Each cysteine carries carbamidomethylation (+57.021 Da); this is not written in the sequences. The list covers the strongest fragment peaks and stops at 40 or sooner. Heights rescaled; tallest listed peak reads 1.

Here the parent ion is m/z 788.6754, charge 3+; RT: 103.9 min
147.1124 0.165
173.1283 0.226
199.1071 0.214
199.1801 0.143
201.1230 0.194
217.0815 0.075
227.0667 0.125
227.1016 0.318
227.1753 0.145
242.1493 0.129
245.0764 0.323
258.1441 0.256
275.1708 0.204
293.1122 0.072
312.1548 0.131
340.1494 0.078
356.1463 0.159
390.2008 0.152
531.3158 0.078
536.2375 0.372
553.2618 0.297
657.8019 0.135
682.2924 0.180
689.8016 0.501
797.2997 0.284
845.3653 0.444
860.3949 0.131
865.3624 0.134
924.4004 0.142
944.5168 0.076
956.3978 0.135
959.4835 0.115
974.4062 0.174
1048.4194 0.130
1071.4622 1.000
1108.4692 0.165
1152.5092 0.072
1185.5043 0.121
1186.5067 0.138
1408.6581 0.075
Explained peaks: 147.1124 y1 | 275.1708 y2 | 390.2008 y3 | 553.2618 y4 | 845.3653 y6 | 974.4062 y7 | 1071.4622 y8 | 536.2375 y8++ | 1185.5043 y9 | 245.0764 b2 | 258.1441 y2-NH3 | 956.3978 y7-H2O | 227.0667 b2-H2O | 340.1494 b3-H2O | 1048.4194 b9-H2O | 217.0815 a2 | 173.1283 SL-CO internal | 199.1071 PE-CO internal | 201.1230 SL internal | 227.1016 PE internal | 242.1493 IQ internal | 293.1122 EY internal | 797.2997 PEYEYD internal | 1186.5067 y9 isotope
Proposed sequence: EDIQTDNYSLNPEYEYDQK
Est. probability: 99%
Chemical formula: C102H146N24O41
Theoretical neutral mass: 2363.0077 Da
Mass error: -1.4 ppm
Measured neutral mass: 2363.004 Da
Order taken from the database: E1-D2, I3-L10, Y14-E15

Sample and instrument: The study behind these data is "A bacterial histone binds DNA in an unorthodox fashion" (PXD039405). Conditions of this sample: organism: Bdellovibrio bacteriovorus; material: cells; extract: whole cell extract; method: Q Exactive, HCD, 120 min gradient. Proteolytic enzyme: trypsin. Precursors were fragmented using HCD.